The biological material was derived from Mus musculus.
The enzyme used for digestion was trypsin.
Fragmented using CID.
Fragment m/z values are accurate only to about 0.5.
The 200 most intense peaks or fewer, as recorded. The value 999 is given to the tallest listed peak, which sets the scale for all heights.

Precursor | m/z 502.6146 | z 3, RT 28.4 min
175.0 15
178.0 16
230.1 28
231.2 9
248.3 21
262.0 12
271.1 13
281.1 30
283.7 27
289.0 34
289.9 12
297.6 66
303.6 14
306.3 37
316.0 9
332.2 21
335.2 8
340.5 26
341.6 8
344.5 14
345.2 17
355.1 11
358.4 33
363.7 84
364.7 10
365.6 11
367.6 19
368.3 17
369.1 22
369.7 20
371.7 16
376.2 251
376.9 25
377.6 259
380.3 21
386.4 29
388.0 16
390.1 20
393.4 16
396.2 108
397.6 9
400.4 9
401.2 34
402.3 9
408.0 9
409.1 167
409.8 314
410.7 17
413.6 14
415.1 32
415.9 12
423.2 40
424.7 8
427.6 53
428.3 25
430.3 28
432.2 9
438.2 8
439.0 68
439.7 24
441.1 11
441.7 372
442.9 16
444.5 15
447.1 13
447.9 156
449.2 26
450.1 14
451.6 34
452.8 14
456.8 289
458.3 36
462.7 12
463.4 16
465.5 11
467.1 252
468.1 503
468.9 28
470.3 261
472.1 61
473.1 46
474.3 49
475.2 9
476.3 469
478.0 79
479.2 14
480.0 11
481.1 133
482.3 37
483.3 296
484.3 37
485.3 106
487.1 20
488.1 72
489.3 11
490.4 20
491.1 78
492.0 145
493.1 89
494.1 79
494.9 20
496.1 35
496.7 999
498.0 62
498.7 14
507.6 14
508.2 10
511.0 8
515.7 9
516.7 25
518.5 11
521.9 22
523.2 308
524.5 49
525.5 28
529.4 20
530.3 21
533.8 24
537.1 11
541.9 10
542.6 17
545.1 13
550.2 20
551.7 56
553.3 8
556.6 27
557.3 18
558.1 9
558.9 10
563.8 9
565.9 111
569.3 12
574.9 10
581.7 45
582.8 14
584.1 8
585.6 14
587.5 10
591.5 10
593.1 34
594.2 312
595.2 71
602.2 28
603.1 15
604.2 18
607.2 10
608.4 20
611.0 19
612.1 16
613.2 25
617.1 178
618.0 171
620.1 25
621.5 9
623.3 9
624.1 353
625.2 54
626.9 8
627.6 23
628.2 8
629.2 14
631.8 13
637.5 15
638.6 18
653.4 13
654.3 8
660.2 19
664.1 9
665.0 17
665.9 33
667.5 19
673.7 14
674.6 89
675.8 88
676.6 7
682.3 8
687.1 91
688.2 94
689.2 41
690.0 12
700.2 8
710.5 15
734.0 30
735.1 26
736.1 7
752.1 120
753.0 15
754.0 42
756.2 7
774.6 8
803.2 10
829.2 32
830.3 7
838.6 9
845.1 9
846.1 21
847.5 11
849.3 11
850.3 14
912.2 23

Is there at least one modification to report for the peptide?
Yes. What should be reported: a TMT 6/10/11-plex tag on the N-terminus, carbamidomethylation on C4 and a TMT 6/10/11-plex tag on K8.

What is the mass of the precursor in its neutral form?
1504.822 Da [(m/z − 1.00728) × 3].

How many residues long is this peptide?
It contains 8 residues.

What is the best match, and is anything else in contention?
[TMT6plex]-NLHC[Carbamidomethyl]QTFK[TMT6plex]
Est. probability: 99%

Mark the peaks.
376.2  y1+
377.6  b4++
441.7  b5++
456.8  y5++ or b2+
483.3  b6-H2O++
492.0  b6++
496.7  p-H2O+++
523.2  y2+
565.9  b7++
594.2  b3+
595.2  b3+ M+1
624.1  y3+
625.2  y3+ M+1
752.1  y4+
753.0  y4+ M+1

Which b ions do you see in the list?
b3, b4, b5, b6 and b7.

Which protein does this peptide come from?
Polypeptide N-acetylgalactosaminyltransferase 14 (Galnt14, Q8BVG5), residues 394 to 401.

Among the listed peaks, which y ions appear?
y1, y2, y3 and y4.

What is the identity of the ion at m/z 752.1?
m/z 752.1 is y4+: the last 4 residues (QTFK), charge 1+.